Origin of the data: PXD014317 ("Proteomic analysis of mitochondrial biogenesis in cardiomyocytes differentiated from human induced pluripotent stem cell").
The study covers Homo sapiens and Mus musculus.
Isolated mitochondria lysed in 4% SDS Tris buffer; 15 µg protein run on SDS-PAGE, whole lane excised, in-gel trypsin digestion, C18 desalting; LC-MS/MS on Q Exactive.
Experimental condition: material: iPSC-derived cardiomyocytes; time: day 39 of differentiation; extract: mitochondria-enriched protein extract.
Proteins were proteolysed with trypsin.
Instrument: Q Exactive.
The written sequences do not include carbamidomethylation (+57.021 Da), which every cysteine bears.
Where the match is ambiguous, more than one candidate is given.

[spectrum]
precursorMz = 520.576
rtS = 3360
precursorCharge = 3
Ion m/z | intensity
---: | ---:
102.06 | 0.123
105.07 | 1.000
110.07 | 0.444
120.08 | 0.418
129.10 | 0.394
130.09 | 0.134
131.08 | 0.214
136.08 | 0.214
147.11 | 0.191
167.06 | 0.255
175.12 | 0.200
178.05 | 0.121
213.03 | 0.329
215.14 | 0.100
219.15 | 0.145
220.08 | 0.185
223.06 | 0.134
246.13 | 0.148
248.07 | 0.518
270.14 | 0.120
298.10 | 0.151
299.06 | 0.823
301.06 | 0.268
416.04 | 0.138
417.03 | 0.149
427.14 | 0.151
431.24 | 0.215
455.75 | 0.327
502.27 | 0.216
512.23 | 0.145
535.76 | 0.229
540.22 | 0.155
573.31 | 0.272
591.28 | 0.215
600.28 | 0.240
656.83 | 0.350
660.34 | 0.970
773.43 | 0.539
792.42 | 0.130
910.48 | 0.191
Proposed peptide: SCIECHLSAAGQAR (almost certain)
Calculated monoisotopic mass: 1558.6980 Da; Matched intensity: 51%; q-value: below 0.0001; Protein match: Integrin beta-6 (ITGB6, P18564); Precursor neutral mass: 1558.706 Da; Residues the ladder does not order: S1-C2, G11-A13
Annotated peaks:
mz,ion
175.12,y1 +R
431.24,y4 +GQA
502.27,y5 +A
573.31,y6 +A
660.34,y7 +S
773.43,y8 +L
910.48,y9 +H
455.75,y9²⁺
535.76,y10²⁺ +C
600.28,y11²⁺ +E
656.83,y12²⁺ +I
248.07,b2 +SC
591.28,y11-H2O²⁺
220.08,a2
298.10,internal-CH
427.14,internal-ECH
540.22,internal-IECH
102.06,imm E
110.07,imm H